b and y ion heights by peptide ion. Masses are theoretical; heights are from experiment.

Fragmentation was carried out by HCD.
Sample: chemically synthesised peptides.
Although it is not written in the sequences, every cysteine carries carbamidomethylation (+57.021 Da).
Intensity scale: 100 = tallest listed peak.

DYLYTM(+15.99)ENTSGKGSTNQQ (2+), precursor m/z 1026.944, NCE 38
* MZ 147.076 INT 8 "y1+"
* MZ 275.135 INT 5 "y2+"
* MZ 279.098 INT 100 "b2+"
* MZ 389.178 INT 3 "y3+"
* MZ 392.182 INT 29 "b3+"
* MZ 634.279 INT 3 "y6+"
* MZ 656.293 INT 4 "b5+"
* MZ 762.374 INT 4 "y7+"
* MZ 819.396 INT 8 "y8+"
* MZ 906.428 INT 5 "y9+"
* MZ 1007.475 INT 3 "y10+"
* MZ 1121.518 INT 3 "y11+"

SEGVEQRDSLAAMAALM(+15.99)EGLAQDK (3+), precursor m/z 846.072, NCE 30
* MZ 147.113 INT 10 "y1+"
* MZ 217.082 INT 13 "b2+"
* MZ 262.140 INT 47 "y2+"
* MZ 373.172 INT 12 "b4+"
* MZ 390.198 INT 38 "y3+"
* MZ 461.235 INT 85 "y4+"
* MZ 510.755 INT 10 "y9++"
* MZ 574.320 INT 13 "y5+"
* MZ 586.781 INT 58 "b11++"
* MZ 622.299 INT 98 "b12++"
* MZ 631.341 INT 60 "y6+"
* MZ 647.312 INT 14 "y12++"
* MZ 687.820 INT 45 "b13++"
* MZ 723.338 INT 45 "b14++"
* MZ 758.857 INT 13 "b15++"
* MZ 760.384 INT 72 "y7+"
* MZ 901.401 INT 12 "b8+"
* MZ 907.419 INT 100 "y8+"
* MZ 1020.503 INT 73 "y9+"
* MZ 1091.540 INT 76 "y10+"
* MZ 1162.577 INT 65 "y11+"
* MZ 1172.554 INT 38 "b11+"
* MZ 1243.591 INT 59 "b12+"
* MZ 1293.618 INT 13 "y12+"
* MZ 1374.632 INT 16 "b13+"
* MZ 1516.706 INT 17 "b15+"

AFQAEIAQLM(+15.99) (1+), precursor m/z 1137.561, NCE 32
* MZ 166.053 INT 36 "y1+"
* MZ 219.113 INT 23 "b2+"
* MZ 279.137 INT 84 "y2+"
* MZ 347.171 INT 93 "b3+"
* MZ 407.196 INT 26 "y3+"
* MZ 418.208 INT 66 "b4+"
* MZ 478.233 INT 36 "y4+"
* MZ 547.251 INT 100 "b5+"
* MZ 591.317 INT 17 "y5+"
* MZ 660.335 INT 51 "b6+"
* MZ 731.372 INT 30 "b7+"
* MZ 859.431 INT 22 "b8+"

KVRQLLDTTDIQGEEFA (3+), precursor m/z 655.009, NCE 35
* MZ 228.171 INT 3 "b2+"
* MZ 237.123 INT 57 "y2+"
* MZ 384.272 INT 4 "b3+"
* MZ 427.266 INT 6 "b7++"
* MZ 477.790 INT 4 "b8++"
* MZ 528.314 INT 4 "b9++"
* MZ 585.828 INT 100 "b10++"
* MZ 625.414 INT 5 "b5+"
* MZ 642.370 INT 29 "b11++"
* MZ 706.399 INT 31 "b12++"
* MZ 734.910 INT 19 "b13++"
* MZ 738.498 INT 11 "b6+"
* MZ 799.431 INT 21 "b14++"
* MZ 853.525 INT 12 "b7+"
* MZ 863.952 INT 16 "b15++"
* MZ 917.963 INT 3 "y16++"
* MZ 954.573 INT 4 "b8+"
* MZ 1170.648 INT 18 "b10+"
* MZ 1283.732 INT 8 "b11+"

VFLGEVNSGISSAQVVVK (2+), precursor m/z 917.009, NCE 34
* MZ 147.113 INT 22 "y1+"
* MZ 246.181 INT 24 "y2+"
* MZ 247.144 INT 100 "b2+"
* MZ 345.250 INT 26 "y3+"
* MZ 360.228 INT 12 "b3+"
* MZ 417.250 INT 10 "b4+"
* MZ 444.318 INT 23 "y4+"
* MZ 546.292 INT 18 "b5+"
* MZ 645.361 INT 6 "b6+"
* MZ 817.478 INT 54 "y8+"
* MZ 930.562 INT 13 "y9+"
* MZ 987.583 INT 34 "y10+"
* MZ 1074.615 INT 34 "y11+"
* MZ 1188.658 INT 48 "y12+"
* MZ 1287.727 INT 21 "y13+"
* MZ 1416.769 INT 5 "y14+"
* MZ 1473.791 INT 15 "y15+"
* MZ 1586.875 INT 6 "y16+"
* MZ 1587.838 INT 3 "b16+"

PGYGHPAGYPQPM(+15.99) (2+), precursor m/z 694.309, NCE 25
* MZ 166.053 INT 4 "y1+"
* MZ 263.106 INT 100 "y2+"
* MZ 488.217 INT 10 "y4+"
* MZ 499.230 INT 1 "b10++"
* MZ 512.225 INT 8 "b5+"
* MZ 563.259 INT 7 "b11++"
* MZ 611.786 INT 2 "b12++"
* MZ 680.315 INT 2 "b7+"
* MZ 737.337 INT 2 "b8+"
* MZ 876.392 INT 4 "y8+"
* MZ 900.400 INT 19 "b9+"
* MZ 997.453 INT 2 "b10+"
* MZ 1125.511 INT 57 "b11+"

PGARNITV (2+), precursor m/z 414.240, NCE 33
* MZ 118.086 INT 22 "y1+"
* MZ 155.081 INT 9 "b2+"
* MZ 219.134 INT 27 "y2+"
* MZ 226.119 INT 8 "b3+"
* MZ 248.635 INT 31 "b5++"
* MZ 305.177 INT 30 "b6++"
* MZ 355.701 INT 14 "b7++"
* MZ 382.220 INT 6 "b4+"
* MZ 496.263 INT 59 "b5+"
* MZ 602.362 INT 3 "y5+"
* MZ 609.347 INT 43 "b6+"
* MZ 673.399 INT 14 "y6+"
* MZ 710.394 INT 13 "b7+"
* MZ 730.421 INT 100 "y7+"

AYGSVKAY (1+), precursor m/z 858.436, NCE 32
* MZ 235.108 INT 40 "b2+"
* MZ 292.129 INT 37 "b3+"
* MZ 379.161 INT 67 "b4+"
* MZ 381.213 INT 100 "y3+"
* MZ 478.230 INT 28 "b5+"
* MZ 480.282 INT 12 "y4+"
* MZ 606.325 INT 19 "b6+"
* MZ 624.335 INT 12 "y6+"
* MZ 677.362 INT 85 "b7+"

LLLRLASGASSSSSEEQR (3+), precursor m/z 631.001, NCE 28
* MZ 175.119 INT 9 "y1+"
* MZ 227.175 INT 19 "b2+"
* MZ 303.178 INT 18 "y2+"
* MZ 324.651 INT 2 "y5++"
* MZ 368.167 INT 3 "y6++"
* MZ 384.261 INT 2 "b7++"
* MZ 411.683 INT 7 "y7++"
* MZ 412.771 INT 9 "b8++"
* MZ 432.220 INT 16 "y3+"
* MZ 448.290 INT 23 "b9++"
* MZ 455.199 INT 2 "y8++"
* MZ 491.806 INT 23 "b10++"
* MZ 496.361 INT 3 "b4+"
* MZ 498.715 INT 6 "y9++"
* MZ 535.322 INT 3 "b11++"
* MZ 561.263 INT 25 "y4+"
* MZ 606.260 INT 2 "y12++"
* MZ 609.445 INT 5 "b5+"
* MZ 648.295 INT 76 "y5+"
* MZ 680.482 INT 27 "b6+"
* MZ 735.327 INT 100 "y6+"
* MZ 767.514 INT 16 "b7+"
* MZ 776.372 INT 2 "y15++"
* MZ 822.359 INT 84 "y7+"
* MZ 824.535 INT 43 "b8+"
* MZ 832.914 INT 33 "y16++"
* MZ 889.456 INT 7 "y17++"
* MZ 895.572 INT 77 "b9+"
* MZ 909.391 INT 49 "y8+"
* MZ 982.604 INT 34 "b10+"
* MZ 996.423 INT 25 "y9+"
* MZ 1069.636 INT 13 "b11+"
* MZ 1156.668 INT 5 "b12+"

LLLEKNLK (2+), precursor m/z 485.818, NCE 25
* MZ 147.113 INT 6 "y1+"
* MZ 227.175 INT 48 "b2+"
* MZ 260.197 INT 1 "y2+"
* MZ 340.259 INT 5 "b3+"
* MZ 372.734 INT 45 "y6++"
* MZ 374.240 INT 4 "y3+"
* MZ 429.276 INT 43 "y7++"
* MZ 469.302 INT 3 "b4+"
* MZ 502.335 INT 11 "y4+"
* MZ 631.377 INT 25 "y5+"
* MZ 711.440 INT 2 "b6+"
* MZ 744.461 INT 100 "y6+"
* MZ 824.524 INT 5 "b7+"
* MZ 857.545 INT 10 "y7+"

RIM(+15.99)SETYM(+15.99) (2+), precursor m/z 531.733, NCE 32
* MZ 166.053 INT 100 "y1+"
* MZ 270.192 INT 2 "b2+"
* MZ 329.117 INT 24 "y2+"
* MZ 367.679 INT 3 "b6++"
* MZ 417.228 INT 6 "b3+"
* MZ 430.164 INT 2 "y3+"
* MZ 504.260 INT 3 "b4+"
* MZ 633.302 INT 16 "b5+"
* MZ 734.350 INT 33 "b6+"
* MZ 897.413 INT 26 "b7+"

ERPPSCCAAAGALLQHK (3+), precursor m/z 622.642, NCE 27
* MZ 147.113 INT 14 "y1+"
* MZ 284.172 INT 14 "y2+"
* MZ 286.151 INT 14 "b2+"
* MZ 383.732 INT 29 "y7++"
* MZ 419.251 INT 29 "y8++"
* MZ 444.179 INT 29 "b7++"
* MZ 479.697 INT 71 "b8++"
* MZ 515.216 INT 86 "b9++"
* MZ 550.734 INT 43 "b10++"
* MZ 579.245 INT 14 "b11++"
* MZ 614.763 INT 14 "b12++"
* MZ 638.398 INT 29 "y5+"
* MZ 766.457 INT 100 "y7+"
* MZ 790.887 INT 14 "y15++"
* MZ 837.494 INT 71 "y8+"
* MZ 908.531 INT 29 "y9+"
* MZ 958.387 INT 29 "b8+"
* MZ 1029.424 INT 29 "b9+"